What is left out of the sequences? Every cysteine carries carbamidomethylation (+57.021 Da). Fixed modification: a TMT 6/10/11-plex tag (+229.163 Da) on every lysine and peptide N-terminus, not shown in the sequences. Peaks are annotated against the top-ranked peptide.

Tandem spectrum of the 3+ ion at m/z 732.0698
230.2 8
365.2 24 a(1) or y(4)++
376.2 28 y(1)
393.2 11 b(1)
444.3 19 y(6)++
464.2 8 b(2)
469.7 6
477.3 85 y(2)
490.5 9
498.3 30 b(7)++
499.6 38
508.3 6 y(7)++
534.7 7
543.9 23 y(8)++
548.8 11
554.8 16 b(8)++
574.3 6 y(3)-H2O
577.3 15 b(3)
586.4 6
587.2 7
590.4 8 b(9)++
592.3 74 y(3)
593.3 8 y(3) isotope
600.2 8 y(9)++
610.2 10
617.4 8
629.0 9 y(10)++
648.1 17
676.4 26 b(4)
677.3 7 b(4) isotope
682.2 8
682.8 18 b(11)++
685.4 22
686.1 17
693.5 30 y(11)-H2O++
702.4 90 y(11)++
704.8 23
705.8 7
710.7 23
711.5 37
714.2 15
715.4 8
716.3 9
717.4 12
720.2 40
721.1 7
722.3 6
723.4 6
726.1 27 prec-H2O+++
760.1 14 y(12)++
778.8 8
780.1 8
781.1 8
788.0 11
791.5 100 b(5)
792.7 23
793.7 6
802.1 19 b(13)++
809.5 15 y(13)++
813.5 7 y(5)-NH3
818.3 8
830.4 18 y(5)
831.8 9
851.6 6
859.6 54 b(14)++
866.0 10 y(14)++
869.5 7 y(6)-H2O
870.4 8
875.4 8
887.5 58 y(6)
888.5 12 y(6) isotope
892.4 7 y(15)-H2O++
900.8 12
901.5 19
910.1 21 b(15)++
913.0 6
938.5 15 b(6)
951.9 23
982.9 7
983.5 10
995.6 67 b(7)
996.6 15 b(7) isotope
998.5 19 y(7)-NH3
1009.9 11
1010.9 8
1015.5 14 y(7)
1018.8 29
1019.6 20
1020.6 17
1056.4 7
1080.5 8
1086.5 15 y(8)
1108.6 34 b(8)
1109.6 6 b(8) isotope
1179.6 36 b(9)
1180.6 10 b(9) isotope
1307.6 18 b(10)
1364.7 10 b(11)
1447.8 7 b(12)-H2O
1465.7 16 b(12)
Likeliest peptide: YALVDFGLAQGTHDTK, 99%
Chemical formula: C94[13C]8H158N22[15N]2O29
Precursor error: +1.8 ppm
Explained intensity: 65%
Cleavages seen: 15 of 15
From protein: Cell division cycle 7-related protein kinase (CDC7, O00311)
Location: 192-207
Taxon: Homo sapiens
Neutral mass: 2193.188 Da

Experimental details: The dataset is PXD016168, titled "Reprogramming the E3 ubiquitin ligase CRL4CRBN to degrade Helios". The analysed material came from Homo sapiens. Sample conditions: run type: fraction series; strain: Jurkat; material: cells; health: T-cell acute lymphoblastic leukemia cell line; time: 4 hours; tmt channels: vehicle (DMSO) x3, ALV1 1 µM, ALV2 1 µM; fraction: 2. Digestion of the proteins employed trypsin. These are CID spectra acquired on Orbitrap Fusion Lumos. Fragment m/z values are accurate only to about 0.5.